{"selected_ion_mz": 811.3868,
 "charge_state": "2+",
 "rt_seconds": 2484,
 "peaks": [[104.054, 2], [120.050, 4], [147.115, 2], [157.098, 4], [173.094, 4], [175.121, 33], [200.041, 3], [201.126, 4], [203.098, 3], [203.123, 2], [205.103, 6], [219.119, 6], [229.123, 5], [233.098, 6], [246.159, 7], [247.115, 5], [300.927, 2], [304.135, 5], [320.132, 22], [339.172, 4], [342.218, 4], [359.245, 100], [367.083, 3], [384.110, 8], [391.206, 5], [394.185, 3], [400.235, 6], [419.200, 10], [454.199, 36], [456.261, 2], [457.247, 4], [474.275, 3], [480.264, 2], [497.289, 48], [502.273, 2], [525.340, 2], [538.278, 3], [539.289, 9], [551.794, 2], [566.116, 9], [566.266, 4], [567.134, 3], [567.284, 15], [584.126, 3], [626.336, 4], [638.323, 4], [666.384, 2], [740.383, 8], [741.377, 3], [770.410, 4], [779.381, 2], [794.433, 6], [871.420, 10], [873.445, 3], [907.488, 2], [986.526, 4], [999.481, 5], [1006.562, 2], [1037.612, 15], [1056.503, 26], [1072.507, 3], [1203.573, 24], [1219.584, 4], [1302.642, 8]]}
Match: TAM(+15.99)VFGQMNEPPGAR
Reliability: very strong
Modified residues: oxidation on M3 | Share of listed intensity explained: 42% | Bonds covered: 12 of 14 | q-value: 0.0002
Ion assignments: 104.054 imm(M), 173.094 b2+, 175.121 y1+, 246.159 y2+, 320.132 b3+, 391.206 a4+, 394.185 int M(+15.99)VF, 400.235 y4+, 419.200 b4+, 480.264 y5-NH3+, 497.289 y5+, 502.273 b5-CH4SO+, 538.278 a5+, 566.266 b5+, 626.336 y6+, 740.383 y7+, 871.420 y8+, 999.481 y9+, 1056.503 y10+, 1203.573 y11+, 1302.642 y12+

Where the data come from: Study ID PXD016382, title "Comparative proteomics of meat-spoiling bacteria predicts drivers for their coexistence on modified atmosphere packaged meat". Sample details: material: bacterial cells; medium: meat simulation medium; time: exponential growth phase. The sample was digested using trypsin. Acquisition: HCD on Q Exactive HF-X.